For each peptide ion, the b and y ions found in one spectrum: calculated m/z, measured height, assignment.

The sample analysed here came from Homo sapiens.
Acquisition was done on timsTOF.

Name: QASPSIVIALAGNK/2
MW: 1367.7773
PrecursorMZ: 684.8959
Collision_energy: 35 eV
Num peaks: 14
318.177 47 y3
389.214 60 y4
502.298 27 y5
573.336 72 y6
584.304 50 b6
683.372 59 b7
686.420 61 y7
785.488 53 y8
796.456 100 b8
898.572 28 y9
985.604 8 y10
1082.657 24 y11
1169.689 10 y12
1240.726 22 y13

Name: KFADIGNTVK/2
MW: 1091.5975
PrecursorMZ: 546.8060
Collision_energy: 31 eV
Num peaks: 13
347.208 89 b3
347.229 42 y3
461.272 53 y4
462.235 86 b4
518.293 42 y5
575.319 7 b5
631.377 67 y6
746.383 46 b7
746.404 63 y7
817.441 100 y8
847.431 73 b8
946.499 75 b9
964.510 44 y9

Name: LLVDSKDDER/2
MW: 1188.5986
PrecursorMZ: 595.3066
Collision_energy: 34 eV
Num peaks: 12
227.175 100 b2
304.162 84 y2
326.244 51 b3
419.188 51 y3
441.271 6 b4
534.215 35 y4
662.310 43 y5
749.342 84 y6
864.369 77 y7
886.452 35 b8
963.438 73 y8
1076.522 14 y9

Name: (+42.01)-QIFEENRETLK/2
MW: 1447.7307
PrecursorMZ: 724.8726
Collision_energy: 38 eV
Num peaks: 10
284.160 56 b2
431.229 45 b3
560.271 22 b4
689.314 100 b5
760.431 35 y6
803.357 33 b6
889.474 51 y7
1018.516 25 y8
1165.585 20 y9
1189.548 28 b9

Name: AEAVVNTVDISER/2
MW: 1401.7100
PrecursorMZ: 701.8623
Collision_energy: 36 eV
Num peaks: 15
201.087 44 b2
272.124 53 b3
371.193 87 b4
391.194 65 y3
470.261 49 b5
504.278 48 y4
584.304 35 b6
619.305 25 y5
685.352 17 b7
718.373 24 y6
784.420 31 b8
819.421 100 y7
933.464 56 y8
1032.532 91 y9
1131.600 19 y10

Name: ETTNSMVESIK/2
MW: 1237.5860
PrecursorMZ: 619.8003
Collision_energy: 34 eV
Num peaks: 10
260.197 47 y2
347.229 38 y3
476.271 71 y4
575.340 68 y5
706.380 97 y6
763.329 73 b7
793.412 100 y7
907.455 91 y8
1008.503 38 y9
1109.551 20 y10

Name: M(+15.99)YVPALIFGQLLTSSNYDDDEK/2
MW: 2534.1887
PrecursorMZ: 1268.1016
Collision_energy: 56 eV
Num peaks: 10
311.106 72 b2
391.182 82 y3
410.174 96 b3
506.209 34 y4
578.264 63 b5
691.348 51 b6
784.300 46 y6
804.432 39 b7
1072.406 100 y9
1173.454 23 y10

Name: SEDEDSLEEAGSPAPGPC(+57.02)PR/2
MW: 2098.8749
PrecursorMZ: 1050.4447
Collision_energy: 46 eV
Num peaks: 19
332.109 54 b3
529.255 100 y4
576.178 9 b5
586.277 76 y5
663.210 20 b6
683.329 50 y6
754.366 79 y7
776.294 28 b7
851.419 55 y8
905.337 41 b8
995.473 32 y10
1034.380 29 b9
1066.510 23 y11
1105.417 65 b10
1162.438 43 b11
1249.470 53 b12
1324.595 58 y13
1417.560 63 b14
1437.679 29 y14

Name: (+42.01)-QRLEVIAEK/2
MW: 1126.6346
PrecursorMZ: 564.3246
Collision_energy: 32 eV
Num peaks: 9
276.155 98 y2
347.193 68 y3
460.277 61 y4
559.345 27 y5
569.304 65 b4
668.373 87 b5
688.388 100 y6
781.457 89 b6
801.472 71 y7

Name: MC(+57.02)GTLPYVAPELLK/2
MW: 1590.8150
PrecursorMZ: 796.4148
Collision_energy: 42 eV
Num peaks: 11
292.078 74 b2
373.281 64 y3
450.148 100 b4
563.232 67 b5
599.376 68 y5
660.284 94 b6
670.413 71 y6
769.482 65 y7
932.545 50 y8
1029.598 85 y9
1142.682 58 y10

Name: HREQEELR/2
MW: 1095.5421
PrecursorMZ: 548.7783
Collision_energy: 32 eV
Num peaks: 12
288.203 74 y2
294.167 55 b2
417.246 31 y3
423.210 42 b3
546.288 26 y4
551.268 13 b4
674.347 38 y5
680.311 51 b5
803.389 100 y6
809.354 40 b6
922.438 29 b7
959.490 15 y7